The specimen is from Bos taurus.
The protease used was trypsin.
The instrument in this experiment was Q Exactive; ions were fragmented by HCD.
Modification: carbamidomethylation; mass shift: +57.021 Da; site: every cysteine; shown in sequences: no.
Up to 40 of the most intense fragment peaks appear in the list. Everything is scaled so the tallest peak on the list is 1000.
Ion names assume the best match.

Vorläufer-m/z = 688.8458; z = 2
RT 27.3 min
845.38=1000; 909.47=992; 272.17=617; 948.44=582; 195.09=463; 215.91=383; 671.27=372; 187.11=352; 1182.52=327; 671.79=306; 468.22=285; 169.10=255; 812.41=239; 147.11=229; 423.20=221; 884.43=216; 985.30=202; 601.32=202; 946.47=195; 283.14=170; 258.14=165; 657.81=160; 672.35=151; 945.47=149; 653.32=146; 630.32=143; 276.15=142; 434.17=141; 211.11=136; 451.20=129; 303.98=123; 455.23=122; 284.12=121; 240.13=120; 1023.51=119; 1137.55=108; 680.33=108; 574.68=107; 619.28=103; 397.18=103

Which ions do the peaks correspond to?
147.11: y1
601.32: y5
812.41: y7
909.47: y8
455.23: y8^2
1023.51: y9
1137.55: y10
653.32: y12^2
169.10: b2
240.13: b3
468.22: b5
451.20: b5-NH3
680.33: prec-NH3^2
283.14: internal PAN
397.18: internal PANN
423.20: internal NNPP

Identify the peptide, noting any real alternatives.
APANNPPNPEEVK
Probability correct: 95%
Other possibilities: APANNPPNPEVEK (confidence 5%)

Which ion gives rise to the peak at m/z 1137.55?
m/z: 1137.55 | Ion: y10 | Description: the last 10 residues (NNPPNPEEVK), charge 1+

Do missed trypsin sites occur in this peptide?
None.

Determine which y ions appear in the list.
y1, y5, y7, y8, y9, y10 and y12.

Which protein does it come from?
Solute carrier family 4 member 1 adaptor protein (SLC4A1AP, F1MR50), residues 35 to 47.